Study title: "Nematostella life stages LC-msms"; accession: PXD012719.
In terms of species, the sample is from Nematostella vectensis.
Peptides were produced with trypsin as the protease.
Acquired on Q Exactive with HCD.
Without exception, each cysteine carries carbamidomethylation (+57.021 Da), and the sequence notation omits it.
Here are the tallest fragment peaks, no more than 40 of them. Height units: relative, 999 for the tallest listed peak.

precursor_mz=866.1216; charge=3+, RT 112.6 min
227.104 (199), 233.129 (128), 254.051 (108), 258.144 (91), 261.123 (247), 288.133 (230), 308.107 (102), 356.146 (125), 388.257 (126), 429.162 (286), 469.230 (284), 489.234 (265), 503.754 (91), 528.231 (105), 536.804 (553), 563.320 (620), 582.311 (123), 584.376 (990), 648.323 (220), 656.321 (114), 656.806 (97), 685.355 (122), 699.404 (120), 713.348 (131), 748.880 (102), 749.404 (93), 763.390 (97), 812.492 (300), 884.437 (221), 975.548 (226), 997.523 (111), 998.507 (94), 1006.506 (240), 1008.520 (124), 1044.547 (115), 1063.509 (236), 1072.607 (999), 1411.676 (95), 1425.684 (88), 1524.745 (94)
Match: LPEELWTKPSEDVPYLDPVIQK
Confidence: highly likely, 90%
Elemental formula: C121H186N26O37; Intensity explained: 71%; Protein: Cytochrome b-c1 complex subunit 7 (NEMVEDRAFT_v1g170417, A7SGK8); Location: 81-102; Cleavage: one end was not made by the enzyme; Order not shown by the fragments: L1-E4, W6-K8, P9-D12, P18-V19, I20-K22
Peaks accounted for:
internal PE 227.104
internal PY-CO 233.129
y(2)-NH3 258.144
internal PY 261.123
internal WT 288.133
internal PEE 356.146
y(3) 388.257
internal PSED 429.162
b(4) 469.230
internal PYLD 489.234
internal PSEDV 528.231
y(9) 2+ 536.804
b(5) 582.311
y(5) 584.376
internal PYLDPV 685.355
y(6) 699.404
b(12) 2+ 713.348
y(7) 812.492
b(15)-NH3 2+ 884.437
y(8) 975.548
b(8) 997.523
y(9) 1072.607
b(12) 1425.684
b(13) 1524.745